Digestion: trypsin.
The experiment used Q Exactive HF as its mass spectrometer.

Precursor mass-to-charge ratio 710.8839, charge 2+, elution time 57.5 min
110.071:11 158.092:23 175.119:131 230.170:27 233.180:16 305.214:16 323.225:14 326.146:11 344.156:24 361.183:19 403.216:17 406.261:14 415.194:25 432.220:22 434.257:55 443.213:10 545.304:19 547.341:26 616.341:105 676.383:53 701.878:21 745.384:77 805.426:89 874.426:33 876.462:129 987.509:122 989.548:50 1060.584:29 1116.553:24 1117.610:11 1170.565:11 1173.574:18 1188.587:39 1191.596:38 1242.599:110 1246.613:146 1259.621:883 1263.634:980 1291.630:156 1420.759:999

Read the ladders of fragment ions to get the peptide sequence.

Since the precursor at m/z 710.8839 has charge 2+, its neutral mass is 1419.753 Da.

The y ions, taken from the C-terminus, build up from water plus a proton (19.018):
y1 175.119: +156.101 = R
y 361.183: +186.064 = a gap that fits W, or A + D, or E + G (order open)
y 432.220: +71.037 = A
y 545.304: +113.084 = L/I
y 616.341: +71.037 = A
y 745.384: +129.043 = E
y 874.426: +129.042 = E
y 987.509: +113.083 = L/I
The whole peptide (MH+) lies 433.25 above the last y ion, matching E with the terminal +304.21

Take a proton (1.007) as the start and read the b series from the N-terminus:
b1 434.257: +433.250 = E with the terminal +304.21
b2 547.341: +113.084 = L/I
b3 676.383: +129.042 = E
b4 805.426: +129.043 = E
b5 876.462: +71.036 = A
b6 989.548: +113.086 = L/I
b7 1060.584: +71.036 = A
b8 1117.610: +57.026 = G
The whole peptide (MH+ - H2O) lies 285.14 above the last b ion, matching a gap that fits E + R, or V + W (order open)

Given the precursor mass, the b ion at 1117.610 and the y ion at 175.119 break bonds that are 129.04 apart: E

matched_peptide = (tmtpro)-ELEEALAGER; calculated_mass = 1419.753 Da. Note that the steps do not separate L from I.

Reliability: 0.99
Fragment ions: 158.09 [y1-NH3] | 175.12 [y1] | 305.21 [tag ion] | 344.16 [y3-NH3] | 361.18 [y3] | 406.26 [a1] | 415.19 [y4-NH3] | 432.22 [y4] | 434.26 [b1] | 443.21 [internal LEEA] | 545.30 [y5] | 547.34 [b2] | 616.34 [y6] | 676.38 [b3] | 701.88 [p-H2O++] | 745.38 [y7] | 805.43 [b4] | 874.43 [y8] | 876.46 [b5] | 987.51 [y9] | 989.55 [b6] | 1060.58 [b7] | 1117.61 [b8] | 1420.76 [p]